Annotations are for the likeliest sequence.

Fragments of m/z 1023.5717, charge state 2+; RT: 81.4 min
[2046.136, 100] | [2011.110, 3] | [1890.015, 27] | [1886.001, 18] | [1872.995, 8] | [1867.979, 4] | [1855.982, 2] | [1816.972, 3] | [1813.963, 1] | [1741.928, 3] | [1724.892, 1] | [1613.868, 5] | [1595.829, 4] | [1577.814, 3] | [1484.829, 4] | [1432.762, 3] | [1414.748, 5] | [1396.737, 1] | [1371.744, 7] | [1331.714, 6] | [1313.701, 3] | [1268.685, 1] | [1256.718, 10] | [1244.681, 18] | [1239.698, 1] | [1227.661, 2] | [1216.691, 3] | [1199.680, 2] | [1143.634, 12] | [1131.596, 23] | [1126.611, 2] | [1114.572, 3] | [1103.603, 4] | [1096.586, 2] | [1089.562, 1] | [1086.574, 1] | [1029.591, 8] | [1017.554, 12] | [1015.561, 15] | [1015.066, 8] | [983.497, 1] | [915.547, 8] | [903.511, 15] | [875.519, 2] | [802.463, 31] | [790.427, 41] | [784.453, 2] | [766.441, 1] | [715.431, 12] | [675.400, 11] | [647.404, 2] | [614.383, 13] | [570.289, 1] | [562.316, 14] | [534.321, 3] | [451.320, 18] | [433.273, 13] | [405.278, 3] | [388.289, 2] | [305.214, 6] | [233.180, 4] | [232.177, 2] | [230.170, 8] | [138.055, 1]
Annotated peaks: 451.320 = y1 +K(tmtpro), 614.383 = y2 +Y, 715.431 = y3 +T, 802.463 = y4 +S, 915.547 = y5 +I, 1029.591 = y6 +N, 1143.634 = y7 +N, 1256.718 = y8 +I, 1371.744 = y9 +D, 1484.829 = y10 +L, 1613.868 = y11 +E, 433.273 = b1 +(tmtpro)-Q, 562.316 = b2 +E, 675.400 = b3 +L, 790.427 = b4 +D, 903.511 = b5 +I, 1017.554 = b6 +N, 1131.596 = b7 +N, 1244.681 = b8 +I, 1331.714 = b9 +S, 1432.762 = b10 +T, 1595.829 = b11 +Y, 784.453 = y4-H2O, 1126.611 = y7-NH3, 1239.698 = y8-NH3, 1114.572 = b7-NH3, 1227.661 = b8-NH3, 1313.701 = b9-H2O, 1414.748 = b10-H2O, 1577.814 = b11-H2O, 405.278 = a1, 534.321 = a2, 647.404 = a3, 875.519 = a5, 1103.603 = a7, 1216.691 = a8, 1015.066 = p-NH3^2+, 2046.136 = p, 305.214 = cleaved tag, 1015.561 = p-NH3^2+ 13C
Peptide: (tmtpro)-QELDINNISTYK(tmtpro) (prob. 99%)
Modified residues: a TMTpro tag on the N-terminus and a TMTpro tag on K12 | Calculated monoisotopic mass: 2045.1290 Da | Bonds covered: 11 of 11 | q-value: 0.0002 | Taxon: Rattus norvegicus | Measured neutral mass: 2045.129 Da | Residues whose order the peaks leave open: none

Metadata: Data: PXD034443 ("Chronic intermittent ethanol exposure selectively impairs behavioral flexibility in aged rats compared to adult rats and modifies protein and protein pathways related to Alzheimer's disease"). Material from Rattus norvegicus was analysed. Recorded for this sample: material: hippocampus; time: young adult (8 weeks old at start); tmt mix: ethanol gavage and water gavage rats; fraction: 1. Proteolytic enzyme: trypsin. Tandem mass spectra were obtained on Q Exactive HF.